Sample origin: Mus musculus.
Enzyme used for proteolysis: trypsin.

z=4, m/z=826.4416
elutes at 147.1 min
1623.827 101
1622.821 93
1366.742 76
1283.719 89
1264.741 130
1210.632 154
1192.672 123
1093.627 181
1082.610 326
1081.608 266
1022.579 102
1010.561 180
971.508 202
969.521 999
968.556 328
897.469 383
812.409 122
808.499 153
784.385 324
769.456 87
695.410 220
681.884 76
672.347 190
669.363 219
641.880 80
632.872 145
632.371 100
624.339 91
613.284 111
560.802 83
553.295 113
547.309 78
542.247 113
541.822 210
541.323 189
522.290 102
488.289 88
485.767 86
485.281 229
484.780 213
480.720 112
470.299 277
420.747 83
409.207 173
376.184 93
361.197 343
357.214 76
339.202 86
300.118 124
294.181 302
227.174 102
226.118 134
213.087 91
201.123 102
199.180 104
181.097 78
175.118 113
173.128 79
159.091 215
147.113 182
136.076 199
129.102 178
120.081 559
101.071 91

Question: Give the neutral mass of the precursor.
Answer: The value is 3301.737 Da, the product of (m/z − 1.00728) and 4.

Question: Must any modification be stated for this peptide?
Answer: None.

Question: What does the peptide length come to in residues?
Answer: 30 residues.

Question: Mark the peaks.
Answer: 147.113 (y1 +K), 294.181 (y2 +F), 409.207 (y3 +D), 522.290 (y4 +L), 669.363 (y5 +F), 784.385 (y6 +D), 897.469 (y7 +L), 1010.561 (y8 +I), 1081.608 (y9 +A), 1210.632 (y10 +E), 1622.821 (y14), 357.214 (b3 +KEV), 470.299 (b4 +L), 695.410 (b6 +PQ), 808.499 (b7 +L), 1022.579 (b9 +VD), 1093.627 (b10 +A), 547.309 (b10++), 1192.672 (b11 +V), 129.102 (y1-H2O), 339.202 (b3-H2O), 681.884 (b13-H2O++), 300.118 (int(PDS)), 376.184 (int(LDF)), 542.247 (int(PDSLE)), 553.295 (int(PQLVD)), 613.284 (int(PDSLEA)), 101.071 (imm Q), 120.081 (imm F), 1082.610 (y9 isotope), 1623.827 (y14 isotope)

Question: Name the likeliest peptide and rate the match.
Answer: KEVLPQLVDAVTSAQTPDSLEAILDFLDFK (confident, 99%)

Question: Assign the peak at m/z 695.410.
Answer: The m/z 695.410 peak is b6, meaning the first 6 residues (KEVLPQ), charge 1+.

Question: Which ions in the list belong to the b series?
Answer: b3, b4, b6, b7, b9, b10 and b11.